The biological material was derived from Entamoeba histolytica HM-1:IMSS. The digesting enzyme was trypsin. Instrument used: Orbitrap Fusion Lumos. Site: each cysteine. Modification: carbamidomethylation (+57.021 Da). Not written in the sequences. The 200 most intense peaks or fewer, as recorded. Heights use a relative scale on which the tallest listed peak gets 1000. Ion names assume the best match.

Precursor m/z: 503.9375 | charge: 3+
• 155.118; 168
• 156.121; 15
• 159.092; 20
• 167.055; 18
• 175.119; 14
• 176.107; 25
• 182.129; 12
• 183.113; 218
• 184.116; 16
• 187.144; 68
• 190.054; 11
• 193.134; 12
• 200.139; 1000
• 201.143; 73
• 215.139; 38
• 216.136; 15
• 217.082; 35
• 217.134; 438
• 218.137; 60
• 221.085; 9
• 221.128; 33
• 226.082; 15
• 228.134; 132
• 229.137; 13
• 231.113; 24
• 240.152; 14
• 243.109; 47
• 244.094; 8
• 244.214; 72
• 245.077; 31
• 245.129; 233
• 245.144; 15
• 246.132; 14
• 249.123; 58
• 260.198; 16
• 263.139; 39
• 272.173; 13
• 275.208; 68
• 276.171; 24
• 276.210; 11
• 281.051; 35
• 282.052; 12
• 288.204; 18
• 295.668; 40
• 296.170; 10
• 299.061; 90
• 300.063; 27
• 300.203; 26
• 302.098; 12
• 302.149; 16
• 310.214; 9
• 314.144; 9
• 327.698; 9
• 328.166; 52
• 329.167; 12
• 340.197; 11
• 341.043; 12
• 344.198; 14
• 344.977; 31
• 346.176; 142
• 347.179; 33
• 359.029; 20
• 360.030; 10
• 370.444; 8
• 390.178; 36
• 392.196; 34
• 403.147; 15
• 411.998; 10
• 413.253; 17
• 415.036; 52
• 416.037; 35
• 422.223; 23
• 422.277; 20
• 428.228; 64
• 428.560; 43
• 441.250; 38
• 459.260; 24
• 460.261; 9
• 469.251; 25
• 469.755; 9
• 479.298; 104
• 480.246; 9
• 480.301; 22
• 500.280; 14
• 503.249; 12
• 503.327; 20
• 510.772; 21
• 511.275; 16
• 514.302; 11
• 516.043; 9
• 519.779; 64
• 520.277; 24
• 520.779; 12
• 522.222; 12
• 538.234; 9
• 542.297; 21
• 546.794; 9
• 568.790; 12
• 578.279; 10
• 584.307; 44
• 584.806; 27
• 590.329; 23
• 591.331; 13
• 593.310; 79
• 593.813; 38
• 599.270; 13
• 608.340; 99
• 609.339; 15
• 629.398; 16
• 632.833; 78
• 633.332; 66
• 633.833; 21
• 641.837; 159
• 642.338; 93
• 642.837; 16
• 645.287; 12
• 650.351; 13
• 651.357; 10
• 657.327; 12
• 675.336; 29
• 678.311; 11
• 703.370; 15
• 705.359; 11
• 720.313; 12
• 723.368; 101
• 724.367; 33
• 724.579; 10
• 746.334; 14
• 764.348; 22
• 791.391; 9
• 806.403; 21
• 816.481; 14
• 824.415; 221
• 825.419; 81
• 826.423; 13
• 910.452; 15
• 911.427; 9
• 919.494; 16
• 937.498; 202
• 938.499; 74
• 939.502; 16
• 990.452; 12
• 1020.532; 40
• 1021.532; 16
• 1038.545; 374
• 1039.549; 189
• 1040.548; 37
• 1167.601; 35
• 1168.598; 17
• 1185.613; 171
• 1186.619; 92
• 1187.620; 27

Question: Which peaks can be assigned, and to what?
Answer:
| m/z | ion |
|---|---|
| 187.144 | internal TL-CO |
| 200.139 | a2 |
| 201.143 | a2 isotope |
| 215.139 | internal TL |
| 217.082 | internal TD |
| 217.134 | internal PF-CO |
| 218.137 | internal PF-CO isotope |
| 221.128 | internal FT-CO |
| 228.134 | b2 |
| 229.137 | b2 isotope |
| 231.113 | internal FT-H2O |
| 240.152 | y4++ |
| 245.077 | internal DE |
| 245.129 | internal PF |
| 246.132 | internal PF isotope |
| 249.123 | internal FT |
| 275.208 | y2 |
| 276.171 | internal FK |
| 276.210 | y2 isotope |
| 295.668 | y5-H2O++ |
| 296.170 | y5-H2O++ isotope |
| 302.098 | internal DEG |
| 328.166 | internal PFT-H2O |
| 329.167 | internal PFT-H2O isotope |
| 346.176 | internal PFT |
| 347.179 | internal PFT isotope |
| 403.147 | internal TDEG |
| 422.277 | y3 |
| 428.228 | y11+++ |
| 428.560 | y11+++ isotope |
| 459.260 | internal LPFT |
| 460.261 | internal LPFT isotope |
| 469.251 | y8++ |
| 469.755 | y8++ isotope |
| 479.298 | y4 |
| 480.301 | y4 isotope |
| 510.772 | y9-H2O++ |
| 511.275 | y9-H2O++ isotope |
| 519.779 | y9++ |
| 520.277 | y9++ isotope |
| 520.779 | y9++ 2nd isotope |
| 584.307 | y10-H2O++ |
| 584.806 | y10-H2O++ isotope |
| 590.329 | y5-H2O |
| 591.331 | y5-H2O isotope |
| 593.310 | y10++ |
| 593.813 | y10++ isotope |
| 608.340 | y5 |
| 609.339 | y5 isotope |
| 632.833 | y11-H2O++ |
| 633.332 | y11-H2O++ isotope |
| 633.833 | y11-H2O++ 2nd isotope |
| 641.837 | y11++ |
| 642.338 | y11++ isotope |
| 642.837 | y11++ 2nd isotope |
| 675.336 | internal PFTLTD |
| 705.359 | y6-H2O |
| 723.368 | y6 |
| 724.367 | y6 isotope |
| 806.403 | y7-H2O |
| 824.415 | y7 |
| 825.419 | y7 isotope |
| 826.423 | y7 2nd isotope |
| 919.494 | y8-H2O |
| 937.498 | y8 |
| 938.499 | y8 isotope |
| 939.502 | y8 2nd isotope |
| 1020.532 | y9-H2O |
| 1021.532 | y9-H2O isotope |
| 1038.545 | y9 |
| 1039.549 | y9 isotope |
| 1040.548 | y9 2nd isotope |
| 1167.601 | y10-H2O |
| 1168.598 | y10-H2O isotope |
| 1185.613 | y10 |
| 1186.619 | y10 isotope |
| 1187.620 | y10 2nd isotope |

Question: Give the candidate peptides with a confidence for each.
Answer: NLPFTLTDEGFKK
ID confidence: very high
Lower-ranked matches: nothing close